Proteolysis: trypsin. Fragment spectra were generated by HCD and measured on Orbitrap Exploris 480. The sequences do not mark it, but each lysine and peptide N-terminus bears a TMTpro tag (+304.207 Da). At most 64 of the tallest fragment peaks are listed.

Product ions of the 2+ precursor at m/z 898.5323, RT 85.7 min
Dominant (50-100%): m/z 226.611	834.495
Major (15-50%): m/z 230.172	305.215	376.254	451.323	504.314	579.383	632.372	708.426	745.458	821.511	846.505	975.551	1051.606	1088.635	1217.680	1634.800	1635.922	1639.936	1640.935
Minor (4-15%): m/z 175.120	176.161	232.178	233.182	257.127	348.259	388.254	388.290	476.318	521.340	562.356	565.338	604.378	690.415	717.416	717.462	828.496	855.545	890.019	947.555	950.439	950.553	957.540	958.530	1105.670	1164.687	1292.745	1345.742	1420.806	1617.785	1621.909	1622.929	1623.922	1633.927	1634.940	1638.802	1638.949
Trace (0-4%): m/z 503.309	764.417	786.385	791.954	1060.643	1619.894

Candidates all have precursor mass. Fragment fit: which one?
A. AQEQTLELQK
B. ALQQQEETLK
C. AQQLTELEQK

Option C. Looking at matched b and y ions, we get 10 for A, 6 for B and 18 for C.

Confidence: 99%
Marked peaks: 257.127 [int. QQ]; 305.215 [whole tag]; 348.259 [a1]; 376.254 [b1]; 451.323 [y1]; 476.318 [a2]; 504.314 [b2]; 562.356 [y2-NH3]; 579.383 [y2]; 604.378 [a3]; 632.372 [b3]; 690.415 [y3-H2O]; 708.426 [y3]; 717.462 [a4]; 745.458 [b4]; 821.511 [y4]; 828.496 [b5-H2O]; 846.505 [b5]; 890.019 [prec-NH3^2+]; 947.555 [a6]; 950.553 [y5]; 957.540 [b6-H2O]; 958.530 [b6-NH3]; 975.551 [b6]; 1051.606 [y6]; 1060.643 [a7]; 1088.635 [b7]; 1164.687 [y7]; 1217.680 [b8]; 1292.745 [y8]; 1345.742 [b9]; 1420.806 [y9]